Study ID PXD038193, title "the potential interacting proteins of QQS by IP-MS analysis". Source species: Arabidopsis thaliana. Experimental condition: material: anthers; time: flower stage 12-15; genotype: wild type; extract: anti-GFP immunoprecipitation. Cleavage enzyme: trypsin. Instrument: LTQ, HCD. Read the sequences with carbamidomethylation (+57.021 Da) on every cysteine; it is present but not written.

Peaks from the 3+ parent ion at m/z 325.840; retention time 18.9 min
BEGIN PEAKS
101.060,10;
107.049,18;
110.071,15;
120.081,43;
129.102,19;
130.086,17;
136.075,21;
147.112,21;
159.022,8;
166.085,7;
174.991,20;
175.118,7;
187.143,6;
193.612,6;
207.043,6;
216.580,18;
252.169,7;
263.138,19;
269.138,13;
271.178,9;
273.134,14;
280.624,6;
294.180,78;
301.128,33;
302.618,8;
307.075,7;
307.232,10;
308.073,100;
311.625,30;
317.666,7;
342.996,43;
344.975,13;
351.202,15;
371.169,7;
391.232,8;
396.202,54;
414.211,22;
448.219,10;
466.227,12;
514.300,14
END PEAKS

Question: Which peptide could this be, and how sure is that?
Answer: HYLPNGFK
ID confidence: confident, 98%
Alternative assignments: none

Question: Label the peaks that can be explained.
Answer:
- y1 +K, 147.112
- y2 +F, 294.180
- y3 +G, 351.202
- b2 +HY, 301.128
- b3 +L, 414.211
- y1-H2O, 129.102
- y1-NH3, 130.086
- y4-NH3, 448.219
- b3-H2O, 396.202
- a2, 273.134
- imm. H, 110.071
- imm. F, 120.081
- imm. Y, 136.075

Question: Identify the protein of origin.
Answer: Large ribosomal subunit protein eL32y (RPL32B, Q9FHG2), residues 66 to 73 (not unique: other genes encoding it, 1).

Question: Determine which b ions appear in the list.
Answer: b2 and b3.

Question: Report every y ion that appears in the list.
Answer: y1, y2 and y3.